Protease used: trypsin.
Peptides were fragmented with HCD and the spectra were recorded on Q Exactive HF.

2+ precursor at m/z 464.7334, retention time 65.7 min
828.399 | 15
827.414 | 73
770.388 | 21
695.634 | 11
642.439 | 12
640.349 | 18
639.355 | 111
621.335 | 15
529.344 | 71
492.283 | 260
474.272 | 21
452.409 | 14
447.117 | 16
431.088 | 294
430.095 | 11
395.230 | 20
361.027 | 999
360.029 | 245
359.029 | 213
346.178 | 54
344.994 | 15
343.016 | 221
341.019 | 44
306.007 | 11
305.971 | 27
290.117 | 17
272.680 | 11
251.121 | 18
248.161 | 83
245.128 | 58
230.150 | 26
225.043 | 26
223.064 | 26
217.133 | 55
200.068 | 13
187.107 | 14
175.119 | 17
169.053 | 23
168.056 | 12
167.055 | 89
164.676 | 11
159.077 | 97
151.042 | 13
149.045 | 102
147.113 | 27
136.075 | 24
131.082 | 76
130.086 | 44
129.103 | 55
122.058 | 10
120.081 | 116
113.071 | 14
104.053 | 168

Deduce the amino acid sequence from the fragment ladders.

A precursor at m/z 464.7334 with charge 2+ means a neutral mass of 927.452 Da.

From a start of water plus a proton (19.018), the y ions read from the C-terminal end:
y1 147.113: +128.095 = K
y2 248.161: +101.048 = T
y3 395.230: +147.069 = F
y4 492.283: +97.053 = P
y5 639.355: +147.072 = F
y6 770.388: +131.033 = M
y7 827.414: +57.026 = G
Gap from the last y ion to MH+: 101.05 = T

b series (read from the N-terminus; start 1.007, a proton):
b2 159.077: +158.070 = a gap (could be A + S, or G + T, in either order)
b3 290.117: +131.040 = M

It matches TGMFPFTK, which is 927.452 Da by calculation.

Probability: 99%
Assigned peaks: [(147.113, "y1"), (248.161, "y2"), (395.230, "y3"), (492.283, "y4"), (639.355, "y5"), (770.388, "y6"), (827.414, "y7"), (159.077, "b2"), (290.117, "b3"), (129.103, "y1-H2O"), (130.086, "y1-NH3"), (230.150, "y2-H2O"), (474.272, "y4-H2O"), (621.335, "y5-H2O"), (131.082, "a2"), (346.178, "int PFT"), (104.053, "immonium M"), (120.081, "immonium F")]